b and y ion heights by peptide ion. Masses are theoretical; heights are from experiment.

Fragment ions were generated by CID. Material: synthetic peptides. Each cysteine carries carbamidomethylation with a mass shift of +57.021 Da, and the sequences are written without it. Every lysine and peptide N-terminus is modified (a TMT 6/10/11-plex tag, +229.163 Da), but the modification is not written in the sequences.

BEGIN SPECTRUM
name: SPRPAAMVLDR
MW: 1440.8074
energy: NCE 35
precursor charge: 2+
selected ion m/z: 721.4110
#,m/z (Th),Rel. Int.,assignment
1,290.146,2,y2
2,317.202,10,b1
3,403.230,1,y3
4,405.245,1,b6^2
5,470.765,5,b7^2
6,502.298,2,y4
7,520.300,7,b8^2
8,563.313,17,y10^2
9,570.356,10,b3
10,576.842,10,b9^2
11,633.339,6,y5
12,634.355,68,b10^2
13,667.409,1,b4
14,704.376,20,y6
15,738.446,1,b5
16,775.413,1,y7
17,809.483,2,b6
18,872.466,27,y8
19,940.524,4,b7
20,1039.592,6,b8
21,1125.620,1,y10
22,1152.676,5,b9
23,1267.703,100,b10
END SPECTRUM

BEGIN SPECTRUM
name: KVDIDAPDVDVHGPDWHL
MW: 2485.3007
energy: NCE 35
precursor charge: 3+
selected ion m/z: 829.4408
#,m/z (Th),Rel. Int.,assignment
1,269.161,4,y2
2,294.218,3,b1^2
3,343.752,4,b2^2
4,401.265,48,b3^2
5,431.204,2,y7^2
6,455.240,12,y3
7,457.807,7,b4^2
8,480.738,2,y8^2
9,515.321,76,b5^2
10,538.251,2,y9^2
11,550.839,21,b6^2
12,570.267,2,y4
13,587.428,12,b1
14,599.366,10,b7^2
15,645.299,6,y11^2
16,656.879,33,b8^2
17,667.320,11,y5
18,686.497,6,b2
19,693.826,12,y12^2
20,706.414,12,b9^2
21,724.341,33,y6
22,729.344,20,y13^2
23,763.927,100,b10^2
24,786.857,31,y14^2
25,801.523,34,b3
26,813.461,22,b11^2
27,843.400,4,y15^2
28,861.400,17,y7
29,881.991,27,b12^2
30,900.913,3,y16^2
31,910.501,18,b13^2
32,914.608,6,b4
33,950.447,2,y17^2
34,959.028,3,b14^2
35,960.469,31,y8
36,1016.541,66,b15^2
37,1029.635,33,b5
38,1075.496,4,y9
39,1100.672,23,b6
40,1109.581,18,b16^2
41,1174.564,8,y10
42,1178.110,1,b17^2
43,1197.724,1,b7
44,1289.591,3,y11
45,1312.751,7,b8
46,1386.644,8,y12
47,1411.820,1,b9
48,1457.681,12,y13
49,1526.847,4,b10
50,1572.708,1,y14
51,1625.915,4,b11
52,1685.792,4,y15
END SPECTRUM

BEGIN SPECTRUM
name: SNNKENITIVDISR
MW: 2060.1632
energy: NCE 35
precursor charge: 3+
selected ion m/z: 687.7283
#,m/z (Th),Rel. Int.,assignment
1,245.635,2,y4^2
2,375.235,47,y3
3,451.777,6,b4^2
4,490.262,4,y4
5,515.798,2,y9^2
6,516.298,20,b5^2
7,573.319,22,b6^2
8,589.330,6,y5
9,629.861,16,b7^2
10,680.385,6,b8^2
11,702.414,6,y6
12,736.927,18,b9^2
13,786.461,16,b10^2
14,803.462,12,y7
15,815.970,4,y12^2
16,843.975,100,b11^2
17,872.991,8,y13^2
18,900.517,6,b12^2
19,916.546,20,y8
20,944.033,18,b13^2
21,1030.589,6,y9
22,1031.589,4,b5
END SPECTRUM

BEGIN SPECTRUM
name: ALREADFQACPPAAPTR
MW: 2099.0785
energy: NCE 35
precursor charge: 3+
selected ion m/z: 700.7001
#,m/z (Th),Rel. Int.,assignment
1,276.167,1,y2
2,285.700,3,b3^2
3,301.207,2,b1
4,306.677,4,y6^2
5,350.221,3,b4^2
6,355.203,12,y7^2
7,373.219,3,y3
8,385.740,4,b5^2
9,414.291,3,b2
10,435.219,2,y8^2
11,443.253,100,b6^2
12,515.294,5,y5
13,516.787,6,b7^2
14,570.393,1,b3
15,580.817,37,b8^2
16,608.301,3,y11^2
17,612.346,21,y6
18,616.335,26,b9^2
19,665.814,4,y12^2
20,709.399,46,y7
21,744.877,5,b11^2
22,770.472,2,b5
23,793.403,3,b12^2
24,828.922,11,b13^2
25,843.904,1,y15^2
26,864.440,13,b14^2
27,869.430,18,y8
28,885.499,6,b6
29,900.446,2,y16^2
30,940.467,13,y9
31,963.491,6,b16^2
32,1032.568,3,b7
33,1068.526,2,y10
34,1160.626,3,b8
35,1215.594,24,y11
36,1231.663,5,b9
37,1391.694,4,b10
END SPECTRUM